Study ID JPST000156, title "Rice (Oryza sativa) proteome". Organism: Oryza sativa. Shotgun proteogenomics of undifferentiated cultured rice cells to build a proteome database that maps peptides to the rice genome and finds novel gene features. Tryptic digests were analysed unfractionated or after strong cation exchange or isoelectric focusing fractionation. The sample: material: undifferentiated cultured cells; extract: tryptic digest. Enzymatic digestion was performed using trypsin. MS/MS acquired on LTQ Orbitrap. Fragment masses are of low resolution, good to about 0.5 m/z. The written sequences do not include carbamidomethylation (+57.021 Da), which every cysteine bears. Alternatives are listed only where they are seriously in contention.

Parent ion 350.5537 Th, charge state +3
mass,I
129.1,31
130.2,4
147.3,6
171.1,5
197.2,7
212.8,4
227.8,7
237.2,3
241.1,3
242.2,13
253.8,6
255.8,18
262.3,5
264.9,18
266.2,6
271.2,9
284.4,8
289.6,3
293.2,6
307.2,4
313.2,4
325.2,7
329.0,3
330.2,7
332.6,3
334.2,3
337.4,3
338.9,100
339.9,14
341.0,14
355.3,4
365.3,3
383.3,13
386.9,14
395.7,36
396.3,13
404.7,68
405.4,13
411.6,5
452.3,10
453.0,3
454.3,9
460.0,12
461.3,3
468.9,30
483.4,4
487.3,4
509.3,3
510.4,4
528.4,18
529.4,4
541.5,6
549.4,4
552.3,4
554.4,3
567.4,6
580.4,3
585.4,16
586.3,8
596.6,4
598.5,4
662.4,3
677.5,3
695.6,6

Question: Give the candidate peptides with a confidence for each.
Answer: LKIPGSAVHK
Conf.: 0.99
Not ruled out: nothing close

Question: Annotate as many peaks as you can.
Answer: y1-H2O = 129.1; y1 = 147.3; b2 = 242.2; y5++ = 271.2; y2 = 284.4; b3 = 355.3; y3 = 383.3; y8++ = 404.7; b4 or b9++ = 452.3; y4 = 454.3; y9-H2O++ = 460.0; y9++ = 468.9; b5 = 509.3; b6 = 596.6; y6 = 598.5